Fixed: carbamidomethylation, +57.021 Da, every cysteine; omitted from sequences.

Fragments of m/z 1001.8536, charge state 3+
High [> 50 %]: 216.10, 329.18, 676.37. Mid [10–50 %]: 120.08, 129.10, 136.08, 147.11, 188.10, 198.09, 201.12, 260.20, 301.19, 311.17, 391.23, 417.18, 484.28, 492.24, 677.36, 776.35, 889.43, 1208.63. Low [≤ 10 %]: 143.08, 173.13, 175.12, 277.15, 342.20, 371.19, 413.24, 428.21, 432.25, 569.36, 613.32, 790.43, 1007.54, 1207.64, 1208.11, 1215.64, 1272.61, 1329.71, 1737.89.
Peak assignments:
| m/z | ion |
|---|---|
| 147.11 | y1 +K |
| 260.20 | y2 +I |
| 432.25 | y4 +GD |
| 676.37 | y6 +PF |
| 1007.54 | y9 +AFI |
| 1215.64 | y11 +HA |
| 216.10 | b2 +NT |
| 329.18 | b3 +L |
| 492.24 | b4 +Y |
| 129.10 | y1-H2O |
| 198.09 | b2-H2O |
| 311.17 | b3-H2O |
| 188.10 | a2 |
| 301.19 | a3 |
| 143.08 | int(AA) |
| 173.13 | int(SI-CO) |
| 201.12 | int(SI) |
| 277.15 | int(LY) |
| 120.08 | immonium F |
| 136.08 | immonium Y |
Leading candidate: NTLYVGGLADEVNESILHAAFIPFGDIK
Chance of being right: 90%
Chemical formula: C138H211N33O42; Precursor error: +0.0 ppm; Backbone bonds with an ion: 9 of 27; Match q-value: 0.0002; Protein: (thale cress) hypothetical protein (At1g13690, A0A178WKP3); Residues: 13-40; Taxon: Arabidopsis thaliana; Observed mass: 3002.539 Da; Order not fixed by the main ion series: N1-T2, V5-L17, H18-A19, A20-I22, P23-F24, G25-D26

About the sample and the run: The sample derives from Arabidopsis thaliana. Experimental condition: strain: Col-0; material: seedling nuclei; time: 15-day-old seedlings; medium: MS medium with 1% sucrose; extract: nuclear protein extract. Proteins were subjected to digestion with trypsin. Acquired on Q Exactive Plus.